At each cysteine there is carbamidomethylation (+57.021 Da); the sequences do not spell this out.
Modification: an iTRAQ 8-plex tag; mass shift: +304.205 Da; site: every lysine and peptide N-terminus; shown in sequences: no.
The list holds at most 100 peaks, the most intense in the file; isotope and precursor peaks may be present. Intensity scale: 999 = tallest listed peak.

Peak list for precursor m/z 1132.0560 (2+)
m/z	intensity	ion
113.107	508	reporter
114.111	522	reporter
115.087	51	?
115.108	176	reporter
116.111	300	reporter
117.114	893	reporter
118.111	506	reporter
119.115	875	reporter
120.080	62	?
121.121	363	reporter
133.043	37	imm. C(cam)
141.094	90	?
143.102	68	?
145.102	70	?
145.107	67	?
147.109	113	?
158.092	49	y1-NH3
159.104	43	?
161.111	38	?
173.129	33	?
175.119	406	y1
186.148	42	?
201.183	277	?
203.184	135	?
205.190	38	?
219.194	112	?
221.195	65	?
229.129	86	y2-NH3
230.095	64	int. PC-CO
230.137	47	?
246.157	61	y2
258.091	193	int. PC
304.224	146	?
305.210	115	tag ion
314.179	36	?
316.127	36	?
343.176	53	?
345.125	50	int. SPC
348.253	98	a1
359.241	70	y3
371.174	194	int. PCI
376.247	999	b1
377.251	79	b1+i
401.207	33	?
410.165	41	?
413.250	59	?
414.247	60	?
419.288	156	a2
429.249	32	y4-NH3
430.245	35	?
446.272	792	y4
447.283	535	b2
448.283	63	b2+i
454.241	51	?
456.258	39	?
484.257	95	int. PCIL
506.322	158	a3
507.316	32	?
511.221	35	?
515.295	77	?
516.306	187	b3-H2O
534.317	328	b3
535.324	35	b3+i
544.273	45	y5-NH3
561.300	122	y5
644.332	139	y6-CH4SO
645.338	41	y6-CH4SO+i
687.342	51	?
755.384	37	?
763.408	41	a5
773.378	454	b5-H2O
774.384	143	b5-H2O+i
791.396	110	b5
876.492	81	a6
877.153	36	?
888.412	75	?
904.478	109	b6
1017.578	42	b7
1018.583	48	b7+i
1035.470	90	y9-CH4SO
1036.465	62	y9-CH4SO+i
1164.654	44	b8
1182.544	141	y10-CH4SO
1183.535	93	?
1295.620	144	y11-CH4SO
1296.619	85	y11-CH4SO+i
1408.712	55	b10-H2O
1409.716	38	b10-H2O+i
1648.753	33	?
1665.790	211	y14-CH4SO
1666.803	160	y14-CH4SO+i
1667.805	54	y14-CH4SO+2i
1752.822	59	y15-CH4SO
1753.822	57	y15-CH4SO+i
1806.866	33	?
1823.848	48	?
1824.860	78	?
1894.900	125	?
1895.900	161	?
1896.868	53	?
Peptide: AASPCILFFDEM[Oxidation]DSIAR
Match confidence: very high, 99%
Precursor mass error: +0.3 ppm
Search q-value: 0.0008
Source protein: AAA+ ATPase domain-containing protein (PHATRDRAFT_41850, B7FUQ8)
Location: 495-511
Taxon: Phaeodactylum tricornutum
Precursor neutral mass: 2262.097 Da
Order not shown by the fragments: P4-C5, F9-M12

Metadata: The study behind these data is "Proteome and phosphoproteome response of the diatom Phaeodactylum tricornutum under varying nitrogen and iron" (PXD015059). The sample under study is from Phaeodactylum tricornutum. Enzyme used for proteolysis: trypsin. The measurements were made on LTQ Orbitrap Velos.